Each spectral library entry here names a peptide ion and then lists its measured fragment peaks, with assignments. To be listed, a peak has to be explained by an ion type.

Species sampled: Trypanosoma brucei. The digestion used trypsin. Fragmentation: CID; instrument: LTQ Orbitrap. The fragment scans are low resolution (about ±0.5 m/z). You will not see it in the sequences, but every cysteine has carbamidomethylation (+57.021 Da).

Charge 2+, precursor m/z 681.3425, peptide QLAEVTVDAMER
<pre>
313.10 | 3 (b3),
424.32 | 5 (b4-H2O),
435.25 | 3 (y3),
506.28 | 10 (y4),
523.30 | 5 (b5-H2O),
524.25 | 6 (b5-NH3),
621.39 | 23 (y5),
624.37 | 9 (b6-H2O),
672.40 | 100 (precursor-H2O++),
720.29 | 11 (y6),
821.44 | 38 (y7),
822.40 | 6 (y7 isotope),
838.42 | 6 (b8-H2O),
920.56 | 11 (y8),
921.53 | 3 (y8 isotope),
1049.49 | 7 (y9),
1120.59 | 15 (y10)
</pre>
Certainty: very high, 99%